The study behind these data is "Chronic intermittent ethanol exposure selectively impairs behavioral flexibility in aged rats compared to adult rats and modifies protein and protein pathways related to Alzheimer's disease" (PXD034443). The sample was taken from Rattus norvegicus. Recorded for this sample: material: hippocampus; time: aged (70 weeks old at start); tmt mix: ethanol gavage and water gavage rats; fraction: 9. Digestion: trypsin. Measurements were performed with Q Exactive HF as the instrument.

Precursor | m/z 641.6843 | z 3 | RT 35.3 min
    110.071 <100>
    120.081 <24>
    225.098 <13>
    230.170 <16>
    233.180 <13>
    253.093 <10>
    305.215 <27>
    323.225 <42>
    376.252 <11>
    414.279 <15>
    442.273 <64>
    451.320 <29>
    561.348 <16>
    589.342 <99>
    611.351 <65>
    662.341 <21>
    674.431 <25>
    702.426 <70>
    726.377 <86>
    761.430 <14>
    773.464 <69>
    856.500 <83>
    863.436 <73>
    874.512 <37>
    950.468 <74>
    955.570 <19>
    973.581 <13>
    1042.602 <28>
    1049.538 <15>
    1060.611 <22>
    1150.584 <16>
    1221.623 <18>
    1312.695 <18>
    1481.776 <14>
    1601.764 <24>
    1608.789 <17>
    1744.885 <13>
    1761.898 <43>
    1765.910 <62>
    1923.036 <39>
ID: (tmtpro)-HFIATVSHDC(cam)K(tmtpro)
Estimated confidence: secure, 99%
PTMs: a TMTpro tag on the N-terminus, carbamidomethylation on C10 and a TMTpro tag on K11; Chemical formula: C73[13C]14H137N19[15N]4O23S; Explained intensity: 81%; Cleavages seen: 10 of 10; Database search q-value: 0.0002; Protein's organism: Rattus norvegicus; Observed mass: 1922.031 Da; Residues whose order the peaks leave open: none
Identified fragments: 451.320: y1; 611.351: y2; 726.377: y3; 863.436: y4; 950.468: y5; 1049.538: y6; 1150.584: y7; 1221.623: y8; 1481.776: y10; 442.273: b1; 589.342: b2; 702.426: b3; 773.464: b4; 874.512: b5; 973.581: b6; 1060.611: b7; 1312.695: b9; 856.500: b5-H2O; 955.570: b6-H2O; 1042.602: b7-H2O; 414.279: a1; 561.348: a2; 674.431: a3; 1923.036: precursor; 225.098: internal SH; 253.093: internal HD; 110.071: Imm-H; 120.081: Imm-F; 305.215: intact tag